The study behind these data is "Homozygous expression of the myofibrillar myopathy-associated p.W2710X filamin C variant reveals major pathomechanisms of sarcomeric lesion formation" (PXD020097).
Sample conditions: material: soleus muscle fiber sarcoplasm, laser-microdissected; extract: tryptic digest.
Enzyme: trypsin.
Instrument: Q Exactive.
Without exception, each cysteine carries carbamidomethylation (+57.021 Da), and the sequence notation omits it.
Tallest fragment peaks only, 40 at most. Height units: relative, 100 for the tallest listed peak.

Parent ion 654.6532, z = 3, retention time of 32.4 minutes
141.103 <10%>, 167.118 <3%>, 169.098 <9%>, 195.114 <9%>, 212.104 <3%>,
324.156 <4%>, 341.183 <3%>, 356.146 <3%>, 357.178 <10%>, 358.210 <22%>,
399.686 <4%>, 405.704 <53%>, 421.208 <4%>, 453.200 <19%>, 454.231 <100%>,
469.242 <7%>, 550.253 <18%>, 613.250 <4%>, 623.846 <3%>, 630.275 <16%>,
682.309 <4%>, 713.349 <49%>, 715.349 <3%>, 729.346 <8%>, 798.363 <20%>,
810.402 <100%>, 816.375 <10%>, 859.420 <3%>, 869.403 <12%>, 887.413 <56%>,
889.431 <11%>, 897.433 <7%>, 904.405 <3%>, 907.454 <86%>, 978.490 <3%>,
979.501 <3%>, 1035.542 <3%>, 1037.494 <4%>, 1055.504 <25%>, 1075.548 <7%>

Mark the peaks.
y3 +PNK 358.210 | y6 +PEE 713.349 | y6++ 357.178 | y7 +P 810.402 | y7++ 405.704 | y8 +P 907.454 | y8++ 454.231 | y9 +A 978.490 | y10 +P 1075.548 | b5 630.275 | b6 +V 729.346 | b7 +S 816.375 | b8 +A 887.413 | b10 +PA 1055.504 | y3-NH3 341.183 | y4-H2O 469.242 | b5-NH3 613.250 | b7-H2O 798.363 | b7-H2O++ 399.686 | b8-H2O 869.403 | b10-H2O 1037.494 | a8 859.420 | int(AP-CO) 141.103 | int(PP-CO) 167.118 | int(AP) 169.098 | int(PP) 195.114 | int(PN) 212.104 | int(PPE) 324.156 | int(PEE) 356.146 | int(PPPE) 421.208 | int(PPEE) 453.200 | int(PPPEE) 550.253 | y9 M+1 979.501

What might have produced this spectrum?
  KEENEVSAPAPPPEEPNK	near certain